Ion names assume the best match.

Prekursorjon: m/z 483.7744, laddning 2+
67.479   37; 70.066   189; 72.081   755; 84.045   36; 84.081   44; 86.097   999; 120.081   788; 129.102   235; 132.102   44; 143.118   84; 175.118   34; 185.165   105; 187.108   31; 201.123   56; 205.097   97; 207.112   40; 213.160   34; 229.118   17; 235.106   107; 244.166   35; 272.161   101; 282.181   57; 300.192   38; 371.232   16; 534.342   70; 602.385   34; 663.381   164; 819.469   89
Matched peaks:
  72.08 imm V
  84.05 imm E-H2O
  86.10 imm L/I
  120.08 imm F
  175.12 y1
  185.17 int(VL-CO)
  201.12 int(VE-CO)
  205.10 b2
  213.16 int(VL)
  229.12 int(VE)
  534.34 y4
  663.38 y5
  819.47 y7
First choice: FGVEVLFR, 0.99
PTMs: none | Elemental formula: C47H71N11O11 | Mass error: +0.8 ppm | Explained intensity: 75% | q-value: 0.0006 | Protein's organism: Pseudomonas putida

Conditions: The sample material stems from Pseudomonas putida KT2440. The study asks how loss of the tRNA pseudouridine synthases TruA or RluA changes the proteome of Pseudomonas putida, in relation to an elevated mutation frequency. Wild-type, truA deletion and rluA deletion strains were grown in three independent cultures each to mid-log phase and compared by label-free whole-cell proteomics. Sample details: strain: PaW85 (KT2440 isogenic); material: whole cells; genotype: truA deletion; medium: M9 glucose + casamino acids; time: mid-log phase. Proteins were proteolysed with trypsin. Note that the instrument was LTQ Orbitrap XL.